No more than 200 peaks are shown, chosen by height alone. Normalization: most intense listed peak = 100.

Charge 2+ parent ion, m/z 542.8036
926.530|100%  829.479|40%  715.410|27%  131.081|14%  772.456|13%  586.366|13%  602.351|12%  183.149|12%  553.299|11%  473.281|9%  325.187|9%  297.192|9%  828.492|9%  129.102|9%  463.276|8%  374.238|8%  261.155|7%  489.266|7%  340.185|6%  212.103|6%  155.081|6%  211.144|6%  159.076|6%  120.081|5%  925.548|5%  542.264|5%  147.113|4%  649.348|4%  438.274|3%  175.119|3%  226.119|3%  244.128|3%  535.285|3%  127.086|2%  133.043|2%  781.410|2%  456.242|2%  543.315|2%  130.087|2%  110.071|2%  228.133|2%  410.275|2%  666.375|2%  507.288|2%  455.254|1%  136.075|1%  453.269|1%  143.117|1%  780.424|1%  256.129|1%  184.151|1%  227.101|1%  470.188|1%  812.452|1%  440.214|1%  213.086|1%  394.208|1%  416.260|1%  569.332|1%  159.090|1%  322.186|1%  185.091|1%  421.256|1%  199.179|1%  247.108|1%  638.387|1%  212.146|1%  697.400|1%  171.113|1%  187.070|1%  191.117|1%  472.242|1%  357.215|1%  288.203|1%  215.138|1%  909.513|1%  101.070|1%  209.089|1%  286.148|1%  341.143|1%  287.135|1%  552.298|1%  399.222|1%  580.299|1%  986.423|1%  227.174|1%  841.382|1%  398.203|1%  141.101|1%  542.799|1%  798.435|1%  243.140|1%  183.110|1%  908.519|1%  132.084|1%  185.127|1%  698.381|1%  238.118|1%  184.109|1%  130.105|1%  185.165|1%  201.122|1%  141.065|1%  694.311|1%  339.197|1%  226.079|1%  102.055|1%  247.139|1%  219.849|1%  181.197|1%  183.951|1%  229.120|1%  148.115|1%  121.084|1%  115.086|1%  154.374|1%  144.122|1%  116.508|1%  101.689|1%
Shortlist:
- SAPGGILDLNK | 99%
Molecular formula: C47H81N13O16
Theoretical neutral mass: 1083.5924 Da
Mass error: +0.2 ppm
Explained intensity: 62%
Cleavages seen: 8 of 10
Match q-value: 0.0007
Residues whose order the peaks leave open: S1-A2, G5-I6
Marked peaks:
y9	926.530
y8	829.479
a2	131.081
y7	772.456
y5	602.351
int(PGGILD)	553.299
int(PGGI)	325.187
y1-H2O	129.102
y3	374.238
y2	261.155
y4	489.266
int(PGG)	212.103
int(PG)	155.081
b2	159.076
y1	147.113
int(PGGIL)	438.274
int(APG)	226.119
y2-NH3	244.128
int(PG-CO)	127.086
int(LDLN)	456.242
y1-NH3	130.087
a3	228.133
y9-NH3++	455.254
int(GI-CO)	143.117
b3	256.129
y8-NH3	812.452
int(IL-CO)	199.179
int(GI)	171.113
y4-NH3	472.242
y3-NH3	357.215
int(GILD)	399.222
int(IL)	227.174
parent++	542.799
y9-H2O	908.519
a2 isotope	132.084
b3-H2O	238.118
y1-H2O isotope	130.105
b2-H2O	141.065
y1 isotope	148.115
int(GI-CO) isotope	144.122

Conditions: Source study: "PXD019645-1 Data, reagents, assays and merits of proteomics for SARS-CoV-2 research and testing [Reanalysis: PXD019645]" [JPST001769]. For digestion, trypsin was used. Spectra were acquired on Orbitrap Fusion Lumos.